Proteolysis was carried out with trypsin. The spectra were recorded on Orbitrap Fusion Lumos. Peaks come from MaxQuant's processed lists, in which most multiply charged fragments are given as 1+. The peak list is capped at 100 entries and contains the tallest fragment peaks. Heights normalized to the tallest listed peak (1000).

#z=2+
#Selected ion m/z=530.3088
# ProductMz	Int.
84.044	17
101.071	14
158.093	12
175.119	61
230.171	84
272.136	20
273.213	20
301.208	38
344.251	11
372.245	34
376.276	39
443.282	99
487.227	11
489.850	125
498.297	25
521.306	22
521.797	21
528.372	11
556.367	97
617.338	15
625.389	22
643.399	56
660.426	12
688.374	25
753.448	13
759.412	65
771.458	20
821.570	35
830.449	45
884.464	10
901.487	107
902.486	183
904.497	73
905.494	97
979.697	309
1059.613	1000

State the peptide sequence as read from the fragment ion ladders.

The 2+ precursor ion, m/z 530.3088, has neutral mass 1058.603 Da.

The y series goes from the C-terminus, and its starting value is water plus a proton (19.018):
y1 175.119: +156.101 = R
y(n) 617.338: +442.219 = a gap that this step does not resolve
y(n) 688.374: +71.036 = A
y(n) 759.412: +71.038 = A
From the last y ion to the whole peptide (MH+): 300.20 = A with the terminal +229.16

From the N-terminus, the b series, with one proton (1.007) as its origin:
b1 301.208: +300.201 = A with the terminal +229.16
b2 372.245: +71.037 = A
b3 443.282: +71.037 = A
b4 556.367: +113.085 = L/I
b5 643.399: +87.032 = S
b6 771.458: +128.059 = Q
Remaining mass between the last b ion and MH+ - H2O: 270.14 = a gap that fits N + R (order open)

Between the cleavages of b 771.458 and y 175.119, by the precursor mass: 114.04 = N

The peptide in the match is (tmt)-AAALSQNR, at 1058.604 Da by calculation. The steps do not tell L from I, so the letters chosen there are not shown by the ladders.

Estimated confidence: very high
Peak annotations: 84.044 imm Q-NH3, 101.071 imm Q, 158.093 y(1)-NH3, 175.119 y(1), 230.171 cleaved tag, 272.136 y(2)-NH3, 273.213 a(1), 301.208 b(1), 344.251 a(2), 372.245 b(2), 443.282 b(3), 487.227 y(4)-NH3, 521.306 precursor-H2O^2, 521.797 precursor-NH3^2, 528.372 a(4), 556.367 b(4), 617.338 y(5), 625.389 b(5)-H2O, 643.399 b(5), 688.374 y(6), 753.448 b(6)-H2O, 759.412 y(7), 771.458 b(6), 1059.613 precursor